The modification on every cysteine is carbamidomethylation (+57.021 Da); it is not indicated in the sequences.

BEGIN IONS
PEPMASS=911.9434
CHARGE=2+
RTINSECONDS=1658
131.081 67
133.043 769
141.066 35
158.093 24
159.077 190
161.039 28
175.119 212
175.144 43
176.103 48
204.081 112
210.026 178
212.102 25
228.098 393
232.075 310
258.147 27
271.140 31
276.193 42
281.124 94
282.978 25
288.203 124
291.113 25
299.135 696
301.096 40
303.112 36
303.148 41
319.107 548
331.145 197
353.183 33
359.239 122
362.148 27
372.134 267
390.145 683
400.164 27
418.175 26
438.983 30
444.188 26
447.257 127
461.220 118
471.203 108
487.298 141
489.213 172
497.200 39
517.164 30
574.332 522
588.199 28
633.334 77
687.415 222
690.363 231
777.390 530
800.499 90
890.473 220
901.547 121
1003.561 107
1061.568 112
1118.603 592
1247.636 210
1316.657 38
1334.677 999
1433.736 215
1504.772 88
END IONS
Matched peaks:
- y1 +R, 175.119
- y2 +L, 288.203
- y3 +A, 359.239
- y4 +Q, 487.298
- y5 +S, 574.332
- y6 +L, 687.415
- y7 +L, 800.499
- y8 +T, 901.547
- y9 +C, 1061.568
- y10 +G, 1118.603
- y11 +E, 1247.636
- y12 +S, 1334.677
- y13 +V, 1433.736
- y14 +A, 1504.772
- b2 +SA, 159.077
- b3 +C, 319.107
- b4 +A, 390.145
- b5 +V, 489.213
- y1-NH3, 158.093
- y12-H2O, 1316.657
- b2-H2O, 141.066
- b3-H2O, 301.096
- b4-H2O, 372.134
- b5-H2O, 471.203
- a2, 131.081
- a3, 291.113
- a4, 362.148
- a5, 461.220
- internal-AC-CO, 204.081
- internal-AC, 232.075
- internal-AVS, 258.147
- internal-ACA, 303.112
- internal-CAV, 331.145
- internal-CAVS, 418.175
- C(cam) immonium, 133.043
Likeliest peptide: SACAVSEGCTLLSQALR [0.99]
Calculated monoisotopic mass: 1821.8713 Da
Mass error: +0.5 ppm
Bonds covered: 15 of 16
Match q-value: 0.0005
Protein: Talin rod domain-containing protein 1 (TLNRD1, Q9H1K6)
Position in protein: 329-345
Organism: Homo sapiens
Measured neutral mass: 1821.872 Da
Specificity: one end was not made by the enzyme
Order taken from the database: S1-A2

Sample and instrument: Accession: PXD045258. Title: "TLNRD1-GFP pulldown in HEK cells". The sample was taken from Homo sapiens. Sample conditions: strain: HEK293T; material: cell lysate; genotype: transient expression of GFP-TLNRD1; treatment: GFP-TLNRD1 bait; medium: DMEM with 10% fetal bovine serum; extract: GFP-Trap pulldown. The digest was prepared with trypsin. Instrument used: Orbitrap Fusion Lumos. Fragmentation used: HCD.